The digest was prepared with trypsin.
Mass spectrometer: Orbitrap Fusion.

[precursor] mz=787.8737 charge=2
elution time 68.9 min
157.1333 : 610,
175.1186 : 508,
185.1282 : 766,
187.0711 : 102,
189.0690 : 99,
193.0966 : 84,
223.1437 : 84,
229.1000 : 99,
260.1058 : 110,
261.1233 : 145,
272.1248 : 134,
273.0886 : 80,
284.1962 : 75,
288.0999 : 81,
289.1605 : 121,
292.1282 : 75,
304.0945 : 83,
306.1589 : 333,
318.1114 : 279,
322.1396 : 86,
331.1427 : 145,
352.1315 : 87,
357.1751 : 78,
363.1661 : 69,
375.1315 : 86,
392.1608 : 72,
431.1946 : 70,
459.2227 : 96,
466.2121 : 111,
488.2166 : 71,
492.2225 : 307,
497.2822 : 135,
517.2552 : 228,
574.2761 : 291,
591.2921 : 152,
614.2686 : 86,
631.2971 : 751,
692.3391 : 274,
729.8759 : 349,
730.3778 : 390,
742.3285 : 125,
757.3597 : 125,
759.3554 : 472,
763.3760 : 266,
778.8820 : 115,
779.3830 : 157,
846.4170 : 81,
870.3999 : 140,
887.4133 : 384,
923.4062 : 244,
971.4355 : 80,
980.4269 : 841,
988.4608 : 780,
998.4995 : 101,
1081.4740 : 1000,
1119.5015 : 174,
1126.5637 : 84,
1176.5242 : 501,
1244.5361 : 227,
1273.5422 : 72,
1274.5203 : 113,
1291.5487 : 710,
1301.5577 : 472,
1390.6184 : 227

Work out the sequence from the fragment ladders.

The 2+ precursor at m/z 787.8737 corresponds to a neutral mass of 1573.733 Da.

Beginning at water plus a proton (19.018), read the y ions from the C-terminus:
y1 175.1186: +156.1008 = R
y2 289.1605: +114.0419 = N
y4 517.2552: +228.0947 = a gap consistent with D + L/I, or E + V, or M + P, or N + N
y5 574.2761: +57.0209 = G
y6 631.2971: +57.0210 = G
y7 759.3554: +128.0583 = Q
y8 887.4133: +128.0579 = Q
y9 988.4608: +101.0475 = T
y10 1119.5015: +131.0407 = M
y11 1176.5242: +57.0227 = G
y12 1291.5487: +115.0245 = D
y13 1390.6184: +99.0697 = V
Spacing between the final y ion and MH+: 184.12 = a gap consistent with A + L/I

b ions read from the N-terminal end; the starting point is a proton (1.007):
b2 185.1282: +184.1209 = a gap consistent with A + L/I
b3 284.1962: +99.0680 = V

The steps fix <gap 184.1209>VDGMTQQGG<gap 228.0947>NR, where a mass stands for residues that they leave open.

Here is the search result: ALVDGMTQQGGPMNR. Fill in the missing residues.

The gap of 184.1209 is AL, calculated 184.121.
The gap of 228.0947 is PM, calculated 228.093.
Calculated mass 1573.734 Da; observed 1573.733 Da.

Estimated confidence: 0.99
Matched peaks: 175.1186 -> y1+; 289.1605 -> y2+; 517.2552 -> y4+; 574.2761 -> y5+; 631.2971 -> y6+; 759.3554 -> y7+; 887.4133 -> y8+; 988.4608 -> y9+; 1119.5015 -> y10+; 1176.5242 -> y11+; 1291.5487 -> y12+; 1390.6184 -> y13+; 185.1282 -> b2+; 284.1962 -> b3+; 614.2686 -> y6-NH3+; 742.3285 -> y7-NH3+; 971.4355 -> y9-NH3+; 1273.5422 -> y12-H2O+; 1274.5203 -> y12-NH3+; 157.1333 -> a2+; 189.0690 -> internal-GM; 229.1000 -> internal-PM; 272.1248 -> internal-VDG; 304.0945 -> internal-DGM
Likely co-fragmented peptide: AAMGYTGC[+57.0215]ATVGEMR (2+), giving 306.1589 -> y2+; 331.1427 -> b4+; 492.2225 -> y4+; 591.2921 -> y5+; 692.3391 -> y6+; 763.3760 -> y7+; 923.4062 -> y8+; 980.4269 -> y9+; 1081.4740 -> y10+; 1244.5361 -> y11+; 1301.5577 -> y12+